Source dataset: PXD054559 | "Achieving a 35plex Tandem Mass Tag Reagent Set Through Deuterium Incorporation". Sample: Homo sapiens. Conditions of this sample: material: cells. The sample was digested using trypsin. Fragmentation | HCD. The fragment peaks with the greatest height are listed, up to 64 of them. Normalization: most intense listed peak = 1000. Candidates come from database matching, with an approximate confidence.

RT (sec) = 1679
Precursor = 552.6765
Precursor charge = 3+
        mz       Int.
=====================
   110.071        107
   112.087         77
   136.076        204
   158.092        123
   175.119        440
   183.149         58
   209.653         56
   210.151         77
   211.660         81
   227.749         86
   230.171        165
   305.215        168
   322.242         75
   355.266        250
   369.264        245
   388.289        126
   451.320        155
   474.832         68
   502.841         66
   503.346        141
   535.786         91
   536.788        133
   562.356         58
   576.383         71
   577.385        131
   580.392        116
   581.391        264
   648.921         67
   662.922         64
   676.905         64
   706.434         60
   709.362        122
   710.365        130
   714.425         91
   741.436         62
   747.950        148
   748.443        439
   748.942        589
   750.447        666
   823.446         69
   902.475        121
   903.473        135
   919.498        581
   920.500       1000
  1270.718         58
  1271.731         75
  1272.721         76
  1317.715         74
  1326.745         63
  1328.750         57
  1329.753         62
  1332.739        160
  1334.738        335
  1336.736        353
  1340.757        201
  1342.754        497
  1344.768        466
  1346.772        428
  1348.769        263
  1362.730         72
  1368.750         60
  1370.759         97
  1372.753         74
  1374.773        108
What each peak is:
mz,ion
919.498,y9
175.119,y1
369.264,b1²⁺
136.076,imm. Y
305.215,tag ion
903.473,y9-NH3 13C
158.092,y1-NH3
709.362,y7
902.475,y9-NH3
112.087,imm. R-NH3
502.841,b4²⁺
Peptide call: [TMTpro]-K[TMTpro]PLGVGYSAR
Assignment confidence: 0.90
Close rivals: none found
Modified residues: a TMTpro tag on the N-terminus and a TMTpro tag on K1
Molecular formula: C63[13C]14H128N16[15N]4O19
Monoisotopic mass: 1655.0016 Da
Error: +3.7 ppm
Share of listed intensity explained: 20%
Bonds covered: 4 of 9
Source protein: Exonuclease 3'-5' domain-containing protein 2 (EXD2, Q9NVH0)
Observed mass: 1655.008 Da